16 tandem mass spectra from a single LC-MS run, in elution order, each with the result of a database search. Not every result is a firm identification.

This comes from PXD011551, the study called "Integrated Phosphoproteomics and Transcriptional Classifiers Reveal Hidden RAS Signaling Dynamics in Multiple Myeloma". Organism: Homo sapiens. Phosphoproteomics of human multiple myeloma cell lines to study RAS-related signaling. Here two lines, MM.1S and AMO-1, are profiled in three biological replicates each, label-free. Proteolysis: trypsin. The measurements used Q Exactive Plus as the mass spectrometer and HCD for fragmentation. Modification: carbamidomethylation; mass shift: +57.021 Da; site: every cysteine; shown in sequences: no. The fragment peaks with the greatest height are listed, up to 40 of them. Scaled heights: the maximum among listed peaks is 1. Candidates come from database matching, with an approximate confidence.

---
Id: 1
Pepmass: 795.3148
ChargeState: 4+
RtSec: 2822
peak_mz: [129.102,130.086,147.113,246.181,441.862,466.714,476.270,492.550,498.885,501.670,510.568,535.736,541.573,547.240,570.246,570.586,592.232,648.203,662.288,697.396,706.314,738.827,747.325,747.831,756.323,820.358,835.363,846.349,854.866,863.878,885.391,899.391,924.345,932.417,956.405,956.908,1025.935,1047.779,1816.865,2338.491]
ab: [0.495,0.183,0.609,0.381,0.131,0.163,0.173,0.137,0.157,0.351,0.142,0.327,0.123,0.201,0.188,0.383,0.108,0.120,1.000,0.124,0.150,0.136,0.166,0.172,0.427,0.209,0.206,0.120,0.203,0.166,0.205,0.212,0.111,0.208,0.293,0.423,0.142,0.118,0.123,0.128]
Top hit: GQRNDRDQHTDSTQSANS[Phospho]S[Phospho]PDEDTEVK with an M+1 precursor (likely); GQRNDRDQHTDSTQSAN[Deamidated]S[Phospho]S[Phospho]PDEDTEVK (unlikely)
Organism: Homo sapiens
Annotated peaks for the first candidate:
147.11 → y1
246.18 → y2
476.27 → y4
835.36 → y7
932.42 → y8
466.71 → y8(2+)
662.29 → b11(2+)
441.86 → b11(3+)
756.32 → b13(2+)
820.36 → b14(2+)
547.24 → b14(3+)
863.88 → b15(2+)
899.39 → b16(2+)
956.41 → b17(2+)
129.10 → y1-H2O
130.09 → y1-NH3
747.33 → b13-H2O(2+)
854.87 → b15-H2O(2+)
747.83 → b13-H2O(2+) iso1
956.91 → b17(2+) iso1

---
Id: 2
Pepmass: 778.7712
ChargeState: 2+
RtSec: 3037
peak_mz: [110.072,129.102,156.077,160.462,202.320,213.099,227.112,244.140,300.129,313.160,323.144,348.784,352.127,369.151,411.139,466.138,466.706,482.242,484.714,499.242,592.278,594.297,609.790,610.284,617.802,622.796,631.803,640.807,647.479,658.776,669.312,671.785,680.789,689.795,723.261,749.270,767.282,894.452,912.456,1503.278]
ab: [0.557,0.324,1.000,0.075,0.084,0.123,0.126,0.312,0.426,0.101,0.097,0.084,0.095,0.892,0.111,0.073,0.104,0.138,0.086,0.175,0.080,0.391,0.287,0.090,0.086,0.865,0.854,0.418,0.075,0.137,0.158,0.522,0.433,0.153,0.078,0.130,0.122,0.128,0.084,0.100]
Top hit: SRS[Phospho]WTS[Phospho]PKS[Phospho]SGH (likely); SRS[Phospho]WT[Phospho]SPKS[Phospho]SGH (unlikely); SRS[Phospho]WTS[Phospho]PKSS[Phospho]GH (unlikely)
Organism: Homo sapiens
Annotated peaks for the first candidate:
156.08 → y1
213.10 → y2
300.13 → y3
244.14 → b2
411.14 → b3
369.15 → y4-H3PO4
594.30 → y6-H3PO4
227.11 → b2-NH3
313.16 → b3-H3PO4
499.24 → b4-H3PO4
767.28 → b6-H3PO4
110.07 → imm H

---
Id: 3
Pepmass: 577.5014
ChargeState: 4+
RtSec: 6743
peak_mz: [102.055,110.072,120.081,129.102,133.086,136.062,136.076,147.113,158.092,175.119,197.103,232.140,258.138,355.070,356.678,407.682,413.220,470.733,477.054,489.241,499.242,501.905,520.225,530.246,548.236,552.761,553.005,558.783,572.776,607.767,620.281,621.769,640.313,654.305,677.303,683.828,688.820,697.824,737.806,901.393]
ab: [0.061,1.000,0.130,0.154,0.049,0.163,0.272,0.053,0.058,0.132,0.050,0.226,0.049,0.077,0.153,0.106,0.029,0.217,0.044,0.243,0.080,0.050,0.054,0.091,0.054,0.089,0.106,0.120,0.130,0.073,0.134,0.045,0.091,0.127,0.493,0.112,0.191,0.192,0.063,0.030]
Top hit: SRDRQS[Phospho]LDGFYSHGMGAEGR with an M+1 precursor (likely); S[Phospho]RDRQSLDGFYSHGMGAEGR with an M+1 precursor (unlikely)
Organism: Homo sapiens
Annotated peaks for the first candidate:
175.12 → y1
232.14 → y2
489.24 → y5
620.28 → y6
677.30 → y7
407.68 → y8(2+)
901.39 → y9
258.14 → b4(2+)
548.24 → b9(2+)
621.77 → b10(2+)
158.09 → y1-NH3
356.68 → b6-H3PO4(2+)
413.22 → b7-H3PO4(2+)
470.73 → b8-H3PO4(2+)
499.24 → b9-H3PO4(2+)
572.78 → b10-H3PO4(2+)
654.31 → b11-H3PO4(2+)
697.82 → b12-H3PO4(2+)
737.81 → b12-H2O(2+)
102.06 → imm E
110.07 → imm H
120.08 → imm F
136.08 → imm Y

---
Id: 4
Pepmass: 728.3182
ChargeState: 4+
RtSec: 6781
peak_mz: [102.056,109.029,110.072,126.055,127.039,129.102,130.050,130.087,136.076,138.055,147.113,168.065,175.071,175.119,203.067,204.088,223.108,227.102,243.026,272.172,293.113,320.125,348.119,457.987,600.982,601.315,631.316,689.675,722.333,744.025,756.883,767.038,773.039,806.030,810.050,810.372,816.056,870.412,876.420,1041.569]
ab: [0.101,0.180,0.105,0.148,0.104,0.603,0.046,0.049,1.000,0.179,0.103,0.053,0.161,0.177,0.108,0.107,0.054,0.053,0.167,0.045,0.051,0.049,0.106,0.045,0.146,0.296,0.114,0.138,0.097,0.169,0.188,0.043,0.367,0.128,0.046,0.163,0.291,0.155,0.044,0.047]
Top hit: DSYESY[Phospho]GNSRSAPPTRGPPPSYGGSSR with an M+1 precursor (unlikely); DSYES[Phospho]YGNSRSAPPTRGPPPSYGGSSR with an M+1 precursor (unlikely); DSYESYGNSRS[Phospho]APPTRGPPPSYGGSSR with an M+1 precursor (unlikely); DSYESYGNS[Phospho]RSAPPTRGPPPSYGGSSR with an M+1 precursor (unlikely)
Annotated peaks for the first candidate:
175.12 → y1
810.37 → y8
756.88 → y15(2+)
203.07 → b2
223.11 → y5-H2O(2+)
348.12 → b3-H2O
175.07 → a2
102.06 → imm E
136.08 → imm Y

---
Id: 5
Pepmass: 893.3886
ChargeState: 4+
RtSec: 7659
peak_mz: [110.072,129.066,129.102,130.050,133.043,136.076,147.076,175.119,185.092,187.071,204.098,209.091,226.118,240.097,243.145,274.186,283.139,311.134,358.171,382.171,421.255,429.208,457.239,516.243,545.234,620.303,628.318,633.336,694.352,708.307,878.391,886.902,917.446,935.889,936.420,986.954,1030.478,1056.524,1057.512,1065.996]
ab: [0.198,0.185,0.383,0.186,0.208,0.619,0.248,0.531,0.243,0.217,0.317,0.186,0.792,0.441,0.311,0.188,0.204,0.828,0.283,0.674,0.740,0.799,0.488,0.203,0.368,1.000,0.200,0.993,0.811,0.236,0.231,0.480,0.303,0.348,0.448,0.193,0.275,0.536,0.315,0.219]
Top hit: NKDVYPSCSSTTASTVGNSSSHNTASQS[Phospho]PDFVR with an M+2 precursor (likely); NKDVYPSCSSTTASTVGNSSSHNTAS[Phospho]QSPDFVR with an M+2 precursor (unlikely)
Organism: Homo sapiens
Annotated peaks for the first candidate:
175.12 → y1
274.19 → y2
421.26 → y3
633.34 → y5
935.89 → y17(2+)
243.15 → b2
358.17 → b3
457.24 → b4
620.30 → b5
878.39 → b17(2+)
917.45 → y8-H3PO4
886.90 → y17-H3PO4(2+)
986.95 → y19-H3PO4(2+)
1030.48 → y20-H3PO4(2+)
1066.00 → y21-H3PO4(2+)
226.12 → b2-NH3
185.09 → internal PS
110.07 → imm H
133.04 → imm C(cam)
136.08 → imm Y

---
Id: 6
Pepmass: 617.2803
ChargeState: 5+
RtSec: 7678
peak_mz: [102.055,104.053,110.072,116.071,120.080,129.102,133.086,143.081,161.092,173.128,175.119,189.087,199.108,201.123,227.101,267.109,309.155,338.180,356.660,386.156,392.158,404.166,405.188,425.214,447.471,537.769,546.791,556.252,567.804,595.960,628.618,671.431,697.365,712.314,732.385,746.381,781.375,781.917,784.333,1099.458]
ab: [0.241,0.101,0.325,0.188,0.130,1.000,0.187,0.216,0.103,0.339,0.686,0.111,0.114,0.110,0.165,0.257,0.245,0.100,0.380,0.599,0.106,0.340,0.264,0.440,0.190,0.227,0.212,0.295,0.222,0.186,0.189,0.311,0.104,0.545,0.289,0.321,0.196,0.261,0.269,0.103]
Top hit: HEHPPNPPVS[Phospho]PGKTVNDVNSNNNMSYR with an M+1 precursor (probable)
Modifications: phosphorylation on S10
Organism: Homo sapiens
Annotated peaks:
175.12 → y1
338.18 → y2
425.21 → y3
556.25 → y4
784.33 → y6
1099.46 → y9
267.11 → b2
404.17 → b3
712.31 → b6
356.66 → b6(2+)
405.19 → b7(2+)
628.62 → b17(3+)
386.16 → b3-H2O
173.13 → internal TV-CO
201.12 → internal TV
309.16 → internal PPN
102.06 → imm E
104.05 → imm M
110.07 → imm H

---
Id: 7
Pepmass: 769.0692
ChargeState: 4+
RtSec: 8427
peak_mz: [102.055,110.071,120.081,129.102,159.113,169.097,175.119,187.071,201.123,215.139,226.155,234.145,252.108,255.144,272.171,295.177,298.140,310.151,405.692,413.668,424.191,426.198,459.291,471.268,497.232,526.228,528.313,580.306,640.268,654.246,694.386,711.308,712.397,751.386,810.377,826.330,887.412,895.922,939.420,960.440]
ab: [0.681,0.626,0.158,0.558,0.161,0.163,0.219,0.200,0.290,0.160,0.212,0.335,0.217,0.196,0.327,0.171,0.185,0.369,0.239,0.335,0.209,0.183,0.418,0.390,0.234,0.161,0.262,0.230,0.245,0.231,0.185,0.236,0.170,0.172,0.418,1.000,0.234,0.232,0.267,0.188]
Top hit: TAHNSEADLEES[Phospho]FNEHELEPSS[Phospho]PKSK with an M+1 precursor (probable)
Modifications: phosphorylation on S12 and phosphorylation on S22
Organism: Homo sapiens
Annotated peaks:
234.15 → y2
459.29 → y4
810.38 → y7
405.69 → y7(2+)
310.15 → b3
424.19 → b4
640.27 → b6
711.31 → b7
826.33 → b8
413.67 → b8(2+)
939.42 → b9
129.10 → y1-H2O
528.31 → y5-H3PO4
712.40 → y7-H3PO4
526.23 → b10-NH3(2+)
187.07 → internal AD
226.16 → internal PK
252.11 → internal HN
102.06 → imm E
110.07 → imm H
120.08 → imm F

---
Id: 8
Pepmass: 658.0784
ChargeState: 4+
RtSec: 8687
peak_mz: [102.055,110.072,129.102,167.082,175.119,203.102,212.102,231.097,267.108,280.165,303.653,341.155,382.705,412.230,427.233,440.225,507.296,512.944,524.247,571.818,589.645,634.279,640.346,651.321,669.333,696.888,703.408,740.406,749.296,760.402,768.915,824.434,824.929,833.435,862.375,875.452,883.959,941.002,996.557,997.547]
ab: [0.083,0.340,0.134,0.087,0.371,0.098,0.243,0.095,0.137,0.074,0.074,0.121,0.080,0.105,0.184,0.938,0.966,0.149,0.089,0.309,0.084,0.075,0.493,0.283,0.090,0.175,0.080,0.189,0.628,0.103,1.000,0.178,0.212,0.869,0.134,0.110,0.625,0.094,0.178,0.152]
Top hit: DRS[Phospho]VPNLTEGSLHEPGRQSVTLR with an M+1 precursor (confident)
Modifications: phosphorylation on S3
Organism: Homo sapiens
Annotated peaks:
175.12 → y1
703.41 → y6
507.30 → y9(2+)
571.82 → y10(2+)
640.35 → y11(2+)
427.23 → y11(3+)
696.89 → y12(2+)
740.41 → y13(2+)
768.92 → y14(2+)
512.94 → y14(3+)
833.44 → y15(2+)
883.96 → y16(2+)
589.65 → y16(3+)
749.30 → b6
862.38 → b7
996.56 → y9-NH3
760.40 → y14-NH3(2+)
824.43 → y15-H2O(2+)
824.93 → y15-NH3(2+)
875.45 → y16-NH3(2+)
341.16 → b3-H3PO4
440.23 → b4-H3PO4
651.32 → b6-H3PO4
382.71 → b7-H3PO4(2+)
203.10 → internal TE-CO
212.10 → internal PN
231.10 → internal TE
267.11 → internal HE
102.06 → imm E
110.07 → imm H

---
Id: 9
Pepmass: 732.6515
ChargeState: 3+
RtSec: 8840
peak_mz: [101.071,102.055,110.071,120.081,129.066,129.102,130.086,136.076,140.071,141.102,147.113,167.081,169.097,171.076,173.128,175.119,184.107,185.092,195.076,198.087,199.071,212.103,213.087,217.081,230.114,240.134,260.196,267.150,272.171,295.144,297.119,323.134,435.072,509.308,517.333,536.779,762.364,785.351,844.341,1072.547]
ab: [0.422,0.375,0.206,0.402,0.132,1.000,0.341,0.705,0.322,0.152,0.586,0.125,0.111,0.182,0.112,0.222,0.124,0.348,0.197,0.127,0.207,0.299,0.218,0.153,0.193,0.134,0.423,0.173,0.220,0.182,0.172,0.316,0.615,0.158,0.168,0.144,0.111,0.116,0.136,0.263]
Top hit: QTQSESSNYDS[Phospho]ELEKEIK with an M+1 precursor (likely)
Annotated peaks:
147.11 → y1
260.20 → y2
517.33 → y4
230.11 → b2
129.10 → y1-H2O
130.09 → y1-NH3
1072.55 → y9-H3PO4
536.78 → y9-H3PO4(2+)
762.36 → y13-H3PO4(2+)
212.10 → b2-H2O
213.09 → b2-NH3
844.34 → b8-H2O
101.07 → a1
102.06 → imm E
136.08 → imm Y

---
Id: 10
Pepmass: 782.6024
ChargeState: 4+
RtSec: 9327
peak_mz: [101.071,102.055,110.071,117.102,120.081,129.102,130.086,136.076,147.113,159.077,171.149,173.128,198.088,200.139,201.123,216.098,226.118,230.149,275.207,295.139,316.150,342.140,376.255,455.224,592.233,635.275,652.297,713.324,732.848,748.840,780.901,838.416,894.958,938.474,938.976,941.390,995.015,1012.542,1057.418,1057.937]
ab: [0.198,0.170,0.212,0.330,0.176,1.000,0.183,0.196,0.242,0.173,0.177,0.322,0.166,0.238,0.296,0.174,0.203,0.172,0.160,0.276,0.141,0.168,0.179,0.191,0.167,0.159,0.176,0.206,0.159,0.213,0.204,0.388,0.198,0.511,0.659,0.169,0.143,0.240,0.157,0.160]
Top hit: TGS[Phospho]NISGAS[Phospho]SDISLDEQYKHQLEETKK with an M+2 precursor (unlikely); TGS[Phospho]NISGASS[Phospho]DISLDEQYKHQLEETKK with an M+2 precursor (unlikely); TGS[Phospho]NIS[Phospho]GASSDISLDEQYKHQLEETKK with an M+2 precursor (unlikely)
Annotated peaks for the first candidate:
147.11 → y1
275.21 → y2
376.26 → y3
1012.54 → y8
780.90 → y12(2+)
838.42 → y13(2+)
894.96 → y14(2+)
938.47 → y15(2+)
995.02 → y16(2+)
159.08 → b2
1057.42 → b19(2+)
129.10 → y1-H2O
130.09 → y1-NH3
342.14 → b4-H3PO4
455.22 → b5-H3PO4
198.09 → internal SGA-H2O
216.10 → internal SGA
316.15 → internal SDI
101.07 → imm Q
102.06 → imm E
110.07 → imm H
136.08 → imm Y
938.98 → y15(2+) iso1

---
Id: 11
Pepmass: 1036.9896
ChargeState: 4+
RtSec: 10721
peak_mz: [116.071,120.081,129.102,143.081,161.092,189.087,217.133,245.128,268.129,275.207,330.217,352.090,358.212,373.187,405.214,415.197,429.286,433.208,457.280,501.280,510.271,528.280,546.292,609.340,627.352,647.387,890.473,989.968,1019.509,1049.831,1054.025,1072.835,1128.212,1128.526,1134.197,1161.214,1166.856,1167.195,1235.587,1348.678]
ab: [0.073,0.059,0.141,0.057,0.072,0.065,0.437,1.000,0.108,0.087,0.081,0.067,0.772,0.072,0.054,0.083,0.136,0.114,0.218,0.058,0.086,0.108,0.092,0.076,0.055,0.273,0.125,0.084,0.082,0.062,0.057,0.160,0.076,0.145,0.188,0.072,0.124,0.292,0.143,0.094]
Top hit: STPFIVPSS[Phospho]PTEQEGRQDKPMDTSVLSEEGGEPFQKK with an M+2 precursor (likely); STPFIVPS[Phospho]SPTEQEGRQDKPMDTSVLSEEGGEPFQKK with an M+2 precursor (unlikely); STPFIVPSSPT[Phospho]EQEGRQDKPMDTSVLSEEGGEPFQKK with an M+2 precursor (unlikely)
Organism: Homo sapiens
Annotated peaks for the first candidate:
275.21 → y2
647.39 → y5
890.47 → y8
1019.51 → y9
1235.59 → y11
1348.68 → y12
989.97 → y18(2+)
1054.03 → y19(2+)
1049.83 → y28(3+)
1166.86 → y31(3+)
189.09 → b2
433.21 → b4
546.29 → b5
129.10 → y1-H2O
268.13 → b3-H2O
415.20 → b4-H2O
528.28 → b5-H2O
627.35 → b6-H2O
161.09 → a2
405.21 → a4
352.09 → internal PSS[Phospho]
358.21 → internal PFI
373.19 → internal PFQ
457.28 → internal PFIV
501.28 → internal PFQK
120.08 → imm F
1167.20 → y31(3+) iso1

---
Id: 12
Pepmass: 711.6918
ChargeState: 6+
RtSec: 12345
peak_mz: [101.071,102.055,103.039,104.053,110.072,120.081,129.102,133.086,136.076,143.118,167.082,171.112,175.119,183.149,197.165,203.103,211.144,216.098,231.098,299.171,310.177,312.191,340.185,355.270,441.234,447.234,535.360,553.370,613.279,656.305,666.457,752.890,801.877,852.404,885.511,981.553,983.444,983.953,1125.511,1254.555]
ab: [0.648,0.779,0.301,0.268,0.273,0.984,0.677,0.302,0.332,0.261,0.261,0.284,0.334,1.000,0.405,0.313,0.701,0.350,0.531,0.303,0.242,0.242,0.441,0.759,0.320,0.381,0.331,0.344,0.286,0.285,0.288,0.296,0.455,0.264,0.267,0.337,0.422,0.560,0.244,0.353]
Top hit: KIIPTLEEGLQLPS[Phospho]PTATSQLPLESDAVECLNYQHYK with an M+2 precursor (likely); KIIPTLEEGLQLPSPTATS[Phospho]QLPLESDAVECLNYQHYK with an M+2 precursor (unlikely); KIIPTLEEGLQLPSPT[Phospho]ATSQLPLESDAVECLNYQHYK with an M+2 precursor (unlikely); KIIPTLEEGLQLPSPTAT[Phospho]SQLPLESDAVECLNYQHYK with an M+2 precursor (unlikely)
Organism: Homo sapiens
Annotated peaks for the first candidate:
310.18 → y2
447.23 → y3
852.40 → y6
1125.51 → y8
1254.56 → y9
983.44 → y16(2+)
355.27 → b3
553.37 → b5
666.46 → b6
981.55 → b9
129.10 → y1-H2O
535.36 → b5-H2O
299.17 → internal GLQ
312.19 → internal IPT
340.19 → internal PLE
441.23 → internal PTLE
613.28 → internal PLESDA
101.07 → imm Q
102.06 → imm E
110.07 → imm H
136.08 → imm Y
983.95 → y16(2+) iso1

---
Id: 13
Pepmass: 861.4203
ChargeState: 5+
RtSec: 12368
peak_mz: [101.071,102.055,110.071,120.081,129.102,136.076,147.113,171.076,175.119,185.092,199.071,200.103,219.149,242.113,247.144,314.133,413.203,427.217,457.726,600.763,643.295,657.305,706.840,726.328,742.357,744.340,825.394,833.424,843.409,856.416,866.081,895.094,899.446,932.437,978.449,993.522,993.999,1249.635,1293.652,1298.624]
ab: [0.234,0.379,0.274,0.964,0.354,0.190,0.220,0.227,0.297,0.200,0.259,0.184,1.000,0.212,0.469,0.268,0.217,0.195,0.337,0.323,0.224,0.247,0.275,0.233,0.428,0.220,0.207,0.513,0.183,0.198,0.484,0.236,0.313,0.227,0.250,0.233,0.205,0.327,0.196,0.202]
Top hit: VFPSEITDTVAASTAQSPGMNLSHSASSLSLQQAFS[Phospho]ELRR with an M+2 precursor (unlikely); VFPSEITDTVAASTAQSPGMNLS[Phospho]HSASSLSLQQAFSELRR with an M+2 precursor (unlikely); VFPSEITDTVAASTAQSPGMNLSHS[Phospho]ASSLSLQQAFSELRR with an M+2 precursor (unlikely); VFPSEITDTVAASTAQSPGMNLSHSAS[Phospho]SLSLQQAFSELRR with an M+2 precursor (unlikely)
Annotated peaks for the first candidate:
175.12 → y1
1298.62 → y23(2+)
866.08 → y23(3+)
895.09 → y24(3+)
247.14 → b2
1249.64 → y23-H3PO4(2+)
219.15 → a2
242.11 → internal SPG
314.13 → internal PSE
427.22 → internal PSEI
643.30 → internal PSEITD
101.07 → imm Q
102.06 → imm E
110.07 → imm H
120.08 → imm F

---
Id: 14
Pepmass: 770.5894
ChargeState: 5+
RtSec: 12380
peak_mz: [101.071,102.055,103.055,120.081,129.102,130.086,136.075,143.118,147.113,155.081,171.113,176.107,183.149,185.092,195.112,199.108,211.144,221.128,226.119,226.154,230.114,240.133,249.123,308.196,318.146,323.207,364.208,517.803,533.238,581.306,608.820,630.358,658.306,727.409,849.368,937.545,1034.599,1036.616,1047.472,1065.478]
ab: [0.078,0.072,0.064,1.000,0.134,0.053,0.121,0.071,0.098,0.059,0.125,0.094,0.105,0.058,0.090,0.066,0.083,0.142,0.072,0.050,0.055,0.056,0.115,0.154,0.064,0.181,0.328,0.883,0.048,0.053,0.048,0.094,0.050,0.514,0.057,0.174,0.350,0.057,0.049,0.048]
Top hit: FTSSQTQS[Phospho]PTPPKPPSPSFELGLSSFPPLPGAAGNLK with an M+2 precursor (unlikely); FTSSQTQSPTPPKPPS[Phospho]PSFELGLSSFPPLPGAAGNLK with an M+2 precursor (unlikely); FTS[Phospho]SQTQSPTPPKPPSPSFELGLSSFPPLPGAAGNLK with an M+2 precursor (unlikely)
Annotated peaks for the first candidate:
147.11 → y1
630.36 → y7
727.41 → y8
364.21 → y8(2+)
937.55 → y10
1034.60 → y11
517.80 → y11(2+)
249.12 → b2
129.10 → y1-H2O
130.09 → y1-NH3
318.15 → b3-H2O
533.24 → b5-H2O
849.37 → b8-H3PO4
1047.47 → b10-H3PO4
221.13 → a2
143.12 → internal LG-CO
155.08 → internal PG
171.11 → internal LG
183.15 → internal PL-CO
185.09 → internal PS
195.11 → internal PP
199.11 → internal PT
211.14 → internal PL
226.12 → internal PGA
226.15 → internal PK
230.11 → internal QT
308.20 → internal PPL
323.21 → internal PPK
101.07 → imm Q
102.06 → imm E
120.08 → imm F

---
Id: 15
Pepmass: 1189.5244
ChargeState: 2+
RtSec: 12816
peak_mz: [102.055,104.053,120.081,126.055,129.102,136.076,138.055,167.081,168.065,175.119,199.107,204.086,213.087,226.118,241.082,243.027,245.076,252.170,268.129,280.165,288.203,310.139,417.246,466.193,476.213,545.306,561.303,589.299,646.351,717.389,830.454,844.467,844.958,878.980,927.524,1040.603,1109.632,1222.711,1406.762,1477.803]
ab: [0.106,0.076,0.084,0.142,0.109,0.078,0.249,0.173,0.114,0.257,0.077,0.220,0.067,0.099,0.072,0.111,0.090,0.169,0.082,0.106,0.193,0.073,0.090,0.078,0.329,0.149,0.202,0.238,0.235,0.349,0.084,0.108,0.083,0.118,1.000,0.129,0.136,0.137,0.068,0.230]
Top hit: EPT[Phospho]PS[Phospho]IASDIS[Phospho]LPIATQELR (possible); EPT[Phospho]PSIAS[Phospho]DIS[Phospho]LPIATQELR (unlikely); EPTPS[Phospho]IAS[Phospho]DIS[Phospho]LPIATQELR (unlikely)
Organism: Homo sapiens
Annotated peaks for the first candidate:
175.12 → y1
288.20 → y2
417.25 → y3
545.31 → y4
646.35 → y5
717.39 → y6
927.52 → y8
1040.60 → y9
1109.63 → y10-H3PO4
1222.71 → y11-H3PO4
310.14 → b3-H3PO4
102.06 → a1
199.11 → a2

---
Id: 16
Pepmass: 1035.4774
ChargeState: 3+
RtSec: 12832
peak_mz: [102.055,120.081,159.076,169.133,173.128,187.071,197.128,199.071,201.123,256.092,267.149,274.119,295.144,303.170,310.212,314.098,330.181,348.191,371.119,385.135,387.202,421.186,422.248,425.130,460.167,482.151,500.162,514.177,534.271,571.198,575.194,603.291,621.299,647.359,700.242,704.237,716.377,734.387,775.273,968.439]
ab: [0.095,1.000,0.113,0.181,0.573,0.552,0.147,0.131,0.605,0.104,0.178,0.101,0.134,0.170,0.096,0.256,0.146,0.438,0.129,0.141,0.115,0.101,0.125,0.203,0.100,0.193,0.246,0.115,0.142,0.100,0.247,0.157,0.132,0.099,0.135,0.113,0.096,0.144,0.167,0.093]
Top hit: SLFFGS[Phospho]ILAPVRSPQGPS[Phospho]PVLAEDSEGEG with an M+1 precursor (unlikely); SLFFGS[Phospho]ILAPVRSPQGPSPVLAEDS[Phospho]EGEG with an M+1 precursor (unlikely); SLFFGS[Phospho]ILAPVRS[Phospho]PQGPSPVLAEDSEGEG with an M+1 precursor (unlikely); SLFFGSILAPVRSPQGPS[Phospho]PVLAEDS[Phospho]EGEG with an M+1 precursor (unlikely)
Annotated peaks for the first candidate:
968.44 → y27(3+)
201.12 → b2
348.19 → b3
187.07 → y2-H2O
460.17 → y5-H2O
575.19 → y6-H2O
704.24 → y7-H2O
775.27 → y8-H2O
330.18 → b3-H2O
534.27 → b5-H2O
621.30 → b6-H3PO4
734.39 → b7-H3PO4
173.13 → a2
169.13 → internal PV-CO
197.13 → internal PV
267.15 → internal FF-CO
295.14 → internal FF
310.21 → internal PVL
102.06 → imm E
120.08 → imm F